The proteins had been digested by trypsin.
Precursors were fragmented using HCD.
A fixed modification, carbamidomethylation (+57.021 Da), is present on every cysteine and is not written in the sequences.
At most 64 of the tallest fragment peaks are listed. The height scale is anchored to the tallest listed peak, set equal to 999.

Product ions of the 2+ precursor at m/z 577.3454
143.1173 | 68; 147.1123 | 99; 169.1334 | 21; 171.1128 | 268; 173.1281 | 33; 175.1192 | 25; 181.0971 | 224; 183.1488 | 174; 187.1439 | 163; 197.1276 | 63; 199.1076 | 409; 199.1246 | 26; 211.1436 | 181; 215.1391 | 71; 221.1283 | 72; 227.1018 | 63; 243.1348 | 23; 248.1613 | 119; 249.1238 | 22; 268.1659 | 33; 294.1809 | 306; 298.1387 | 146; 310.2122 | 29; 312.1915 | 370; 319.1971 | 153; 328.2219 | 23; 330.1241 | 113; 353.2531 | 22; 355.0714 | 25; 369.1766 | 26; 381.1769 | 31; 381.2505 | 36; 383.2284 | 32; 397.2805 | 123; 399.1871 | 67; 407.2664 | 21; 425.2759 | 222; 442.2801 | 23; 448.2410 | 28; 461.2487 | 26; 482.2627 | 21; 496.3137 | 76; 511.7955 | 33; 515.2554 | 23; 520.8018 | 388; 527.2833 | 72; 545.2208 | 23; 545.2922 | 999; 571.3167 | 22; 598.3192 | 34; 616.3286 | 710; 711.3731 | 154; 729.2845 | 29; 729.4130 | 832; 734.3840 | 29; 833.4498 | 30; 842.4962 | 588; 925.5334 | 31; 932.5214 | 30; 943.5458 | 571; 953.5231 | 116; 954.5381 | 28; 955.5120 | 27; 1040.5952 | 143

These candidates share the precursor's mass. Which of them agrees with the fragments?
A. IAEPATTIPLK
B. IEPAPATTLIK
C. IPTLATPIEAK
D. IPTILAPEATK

D, that is, IPTILAPEATK. Matches (b and y ions) = 4 for A, 4 for B, 10 for C and 14 for D.

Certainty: 99%
Peak assignments: y1 (147.1123), PT-CO internal (171.1128), PT-H2O internal (181.0971), a2 (183.1488), TI-CO internal (187.1439), TI-H2O internal (197.1276), PT internal (199.1076), b2 (211.1436), TI internal (215.1391), PE internal (227.1018), y2 (248.1613), b3-H2O (294.1809), APE internal (298.1387), TIL-H2O internal (310.2122), b3 (312.1915), y3 (319.1971), TIL internal (328.2219), APEA internal (369.1766), a4 (397.2805), PEAT internal (399.1871), b4-H2O (407.2664), b4 (425.2759), y4 (448.2410), PTILA internal (496.3137), y10-H2O++ (511.7955), y10++ (520.8018), y5-H2O (527.2833), y5 (545.2922), y6-H2O (598.3192), y6 (616.3286), y7 (729.4130), y8 (842.4962), y9-H2O (925.5334), y9 (943.5458), y10 (1040.5952)